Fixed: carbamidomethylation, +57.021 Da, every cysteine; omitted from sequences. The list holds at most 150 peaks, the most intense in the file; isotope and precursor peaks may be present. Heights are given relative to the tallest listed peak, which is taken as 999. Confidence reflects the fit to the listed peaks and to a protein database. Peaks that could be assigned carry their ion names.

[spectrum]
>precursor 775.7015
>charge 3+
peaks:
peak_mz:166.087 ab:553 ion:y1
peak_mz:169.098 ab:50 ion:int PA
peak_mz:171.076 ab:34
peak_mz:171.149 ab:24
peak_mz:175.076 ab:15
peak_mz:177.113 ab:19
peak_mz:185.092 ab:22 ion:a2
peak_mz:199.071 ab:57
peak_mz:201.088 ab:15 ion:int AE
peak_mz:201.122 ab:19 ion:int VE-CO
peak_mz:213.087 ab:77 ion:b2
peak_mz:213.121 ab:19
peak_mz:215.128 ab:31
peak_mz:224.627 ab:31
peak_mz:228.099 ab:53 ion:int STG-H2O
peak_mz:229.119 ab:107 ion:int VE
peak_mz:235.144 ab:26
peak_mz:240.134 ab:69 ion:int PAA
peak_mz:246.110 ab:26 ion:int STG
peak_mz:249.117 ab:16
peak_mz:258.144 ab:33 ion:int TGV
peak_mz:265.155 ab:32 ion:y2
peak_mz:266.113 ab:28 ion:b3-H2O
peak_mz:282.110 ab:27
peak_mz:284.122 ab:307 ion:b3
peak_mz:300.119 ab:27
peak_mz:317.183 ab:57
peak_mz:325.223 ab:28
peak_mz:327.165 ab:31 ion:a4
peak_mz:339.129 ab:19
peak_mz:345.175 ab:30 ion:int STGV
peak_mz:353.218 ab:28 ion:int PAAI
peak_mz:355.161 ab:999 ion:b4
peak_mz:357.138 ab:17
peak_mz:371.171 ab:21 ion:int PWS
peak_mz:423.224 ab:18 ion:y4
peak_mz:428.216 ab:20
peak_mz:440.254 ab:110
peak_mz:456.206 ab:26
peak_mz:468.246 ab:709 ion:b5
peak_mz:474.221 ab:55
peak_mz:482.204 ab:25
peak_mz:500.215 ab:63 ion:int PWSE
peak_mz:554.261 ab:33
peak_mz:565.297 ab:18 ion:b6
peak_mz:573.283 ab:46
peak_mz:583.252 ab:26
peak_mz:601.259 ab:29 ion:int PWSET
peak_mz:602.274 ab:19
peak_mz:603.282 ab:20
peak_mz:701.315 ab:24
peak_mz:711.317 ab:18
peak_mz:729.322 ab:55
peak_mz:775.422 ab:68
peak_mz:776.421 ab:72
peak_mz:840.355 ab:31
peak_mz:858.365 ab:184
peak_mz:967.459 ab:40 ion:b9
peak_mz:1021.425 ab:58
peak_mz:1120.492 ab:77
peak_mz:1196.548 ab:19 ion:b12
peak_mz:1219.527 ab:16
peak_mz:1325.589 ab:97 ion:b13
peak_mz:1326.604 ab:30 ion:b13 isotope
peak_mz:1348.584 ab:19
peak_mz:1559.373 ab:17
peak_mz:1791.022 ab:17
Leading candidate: DPAAIPWSETGAEYVVESTGVF
Confidence: secure
PTMs: none; Molecular formula: C106H153N23O36; Calculated monoisotopic mass: 2324.0849 Da; Explained intensity: 70%; Backbone bonds with an ion: 11 of 21

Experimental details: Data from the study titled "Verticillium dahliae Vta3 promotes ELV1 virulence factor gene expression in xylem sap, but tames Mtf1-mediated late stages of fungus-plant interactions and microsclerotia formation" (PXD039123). Species: Verticillium dahliae JR2. Conditions of this sample: strain: JR2; material: mycelium; medium: potato dextrose medium; time: 5 days growth; extract: GFP-Trap pull-down eluate. Peptides were produced with trypsin as the protease. Spectra were acquired on Q Exactive HF. Multiply charged fragments may be listed at their singly charged m/z, since the data were charge-deconvoluted.